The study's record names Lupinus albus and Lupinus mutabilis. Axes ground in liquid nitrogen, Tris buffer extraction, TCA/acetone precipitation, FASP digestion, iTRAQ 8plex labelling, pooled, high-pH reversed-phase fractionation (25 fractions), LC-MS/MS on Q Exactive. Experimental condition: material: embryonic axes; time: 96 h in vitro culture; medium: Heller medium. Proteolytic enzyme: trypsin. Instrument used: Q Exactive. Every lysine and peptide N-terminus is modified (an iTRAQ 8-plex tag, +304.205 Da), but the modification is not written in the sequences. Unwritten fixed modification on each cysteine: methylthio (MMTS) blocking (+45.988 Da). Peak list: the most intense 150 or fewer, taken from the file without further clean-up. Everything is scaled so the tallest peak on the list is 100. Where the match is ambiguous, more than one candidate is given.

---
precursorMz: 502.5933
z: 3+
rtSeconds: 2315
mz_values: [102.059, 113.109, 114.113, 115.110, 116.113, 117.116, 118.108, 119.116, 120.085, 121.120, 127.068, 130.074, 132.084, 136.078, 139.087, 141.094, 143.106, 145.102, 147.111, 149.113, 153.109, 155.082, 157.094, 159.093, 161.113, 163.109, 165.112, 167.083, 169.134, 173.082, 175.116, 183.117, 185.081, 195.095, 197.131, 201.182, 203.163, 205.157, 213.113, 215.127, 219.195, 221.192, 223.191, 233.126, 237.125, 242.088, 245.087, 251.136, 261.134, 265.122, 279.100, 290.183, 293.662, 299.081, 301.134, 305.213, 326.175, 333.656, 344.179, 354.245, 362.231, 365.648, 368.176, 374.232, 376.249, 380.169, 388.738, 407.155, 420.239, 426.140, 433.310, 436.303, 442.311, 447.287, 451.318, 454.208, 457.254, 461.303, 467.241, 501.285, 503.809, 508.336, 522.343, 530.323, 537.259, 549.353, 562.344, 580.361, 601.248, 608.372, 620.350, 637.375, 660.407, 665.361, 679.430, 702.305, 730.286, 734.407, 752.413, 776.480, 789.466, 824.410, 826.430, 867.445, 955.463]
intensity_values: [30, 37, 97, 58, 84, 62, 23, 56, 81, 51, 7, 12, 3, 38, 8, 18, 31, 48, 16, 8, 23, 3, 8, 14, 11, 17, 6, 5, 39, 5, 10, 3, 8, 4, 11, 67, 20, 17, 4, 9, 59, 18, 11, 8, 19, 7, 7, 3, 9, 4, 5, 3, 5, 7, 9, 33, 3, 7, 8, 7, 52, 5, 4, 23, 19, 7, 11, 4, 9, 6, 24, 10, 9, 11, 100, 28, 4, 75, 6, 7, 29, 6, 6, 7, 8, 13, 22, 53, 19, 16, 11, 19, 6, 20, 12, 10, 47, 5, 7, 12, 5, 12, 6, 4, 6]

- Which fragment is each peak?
  * 451.318 = y1 +K
* 580.361 = y2 +E
* 679.430 = y3 +V
* 776.480 = y4 +P
* 454.208 = b1 +C
* 601.248 = b2 +M(ox)
* 730.286 = b3 +E
* 433.310 = y1-H2O
* 562.344 = y2-H2O
* 305.213 = tag ion
* 113.109 = reporter
* 114.113 = reporter
* 115.110 = reporter
* 116.113 = reporter
* 117.116 = reporter
* 118.108 = reporter
* 119.116 = reporter
* 121.120 = reporter

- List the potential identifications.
  CM(ox)EPVEK - 99%

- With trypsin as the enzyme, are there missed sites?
  Zero.

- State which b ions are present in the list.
  b1, b2 and b3.

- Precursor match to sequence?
  Calculation gives m/z 502.5922, hence an error of +2.1 ppm.